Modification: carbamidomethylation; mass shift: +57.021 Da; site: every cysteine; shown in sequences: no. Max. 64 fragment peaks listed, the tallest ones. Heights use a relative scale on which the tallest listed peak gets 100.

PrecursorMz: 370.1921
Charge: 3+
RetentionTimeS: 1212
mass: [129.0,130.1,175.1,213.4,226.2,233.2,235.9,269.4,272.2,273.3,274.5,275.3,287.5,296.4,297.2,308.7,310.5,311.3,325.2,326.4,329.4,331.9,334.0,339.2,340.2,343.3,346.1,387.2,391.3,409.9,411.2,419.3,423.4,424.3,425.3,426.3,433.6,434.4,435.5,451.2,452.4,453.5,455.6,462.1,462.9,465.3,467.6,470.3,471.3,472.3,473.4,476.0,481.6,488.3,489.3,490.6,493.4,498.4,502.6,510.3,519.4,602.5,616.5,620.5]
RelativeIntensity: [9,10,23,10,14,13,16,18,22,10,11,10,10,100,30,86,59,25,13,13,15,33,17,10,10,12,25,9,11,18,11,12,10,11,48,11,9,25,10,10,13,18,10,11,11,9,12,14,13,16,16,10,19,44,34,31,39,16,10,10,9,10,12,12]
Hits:
  KMVEKCWK | fairly high
Chemical formula: C49H81N13O12S2
Theoretical neutral mass: 1107.5569 Da
Share of listed intensity explained: 21%
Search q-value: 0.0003
Observed mass: 1107.554 Da
Stretches of unproven order: V3-E4, C6-K8
Assigned peaks: 308.7 = b5^2; 425.3 = y6^2; 488.3 = b4; 490.6 = y7^2; 493.4 = y3; 616.5 = b5

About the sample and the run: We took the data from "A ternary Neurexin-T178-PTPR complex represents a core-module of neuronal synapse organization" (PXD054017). The study covers Mus musculus and Rattus norvegicus. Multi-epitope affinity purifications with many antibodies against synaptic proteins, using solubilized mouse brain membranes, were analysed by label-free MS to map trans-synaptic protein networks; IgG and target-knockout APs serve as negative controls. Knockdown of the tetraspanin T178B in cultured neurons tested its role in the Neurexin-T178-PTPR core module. Sample conditions: material: brain membrane fraction; treatment: affinity purification with anti-NRX1A; method: Orbitrap Elite, CID top10. The proteins underwent trypsin digestion. Fragmentation method: CID. Low-resolution MS/MS; allow 0.5 m/z on fragment masses.